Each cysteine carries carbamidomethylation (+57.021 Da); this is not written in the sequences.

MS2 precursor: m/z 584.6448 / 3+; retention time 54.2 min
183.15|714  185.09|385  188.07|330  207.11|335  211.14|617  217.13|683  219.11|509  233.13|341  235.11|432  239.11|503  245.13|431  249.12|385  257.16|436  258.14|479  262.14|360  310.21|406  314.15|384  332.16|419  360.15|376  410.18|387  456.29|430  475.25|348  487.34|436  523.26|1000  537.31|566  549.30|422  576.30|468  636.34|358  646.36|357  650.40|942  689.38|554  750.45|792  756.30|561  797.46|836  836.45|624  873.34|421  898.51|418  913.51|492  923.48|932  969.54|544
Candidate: THGNLIM(ox)ATFYALRK (high)
Formula: C79H126N22O21S
Intensity explained: 28%
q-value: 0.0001
Order not fixed by the main ion series: T1-H2, G3-N4, A12-K15
Peak identities:
487.34  y4
650.40  y5
797.46  y6
898.51  y7
969.54  y8
239.11  b2
410.18  b4
523.26  b5
262.14  b5²⁺
636.34  b6
Further peaks fit a co-eluting peptide: FPSFLTAEQK (2+, m/z 584.30): b2 245.13, b3 332.16, y4 475.25, y5 576.30, y6 689.38, y7 836.45, y8 923.48

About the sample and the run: The biological material was derived from Leishmania mexicana MHOM/GT/2001/U1103. Recorded for this sample: strain: MHOM/GT/2001/U1103 Cas9 T7; material: flagellar skeletons (axonemes) of promastigotes; genotype: parental (Cas9 T7); extract: detergent- and salt-insoluble flagellar skeleton fraction. The protease here was trypsin. Instrument and fragmentation method: Q Exactive, HCD.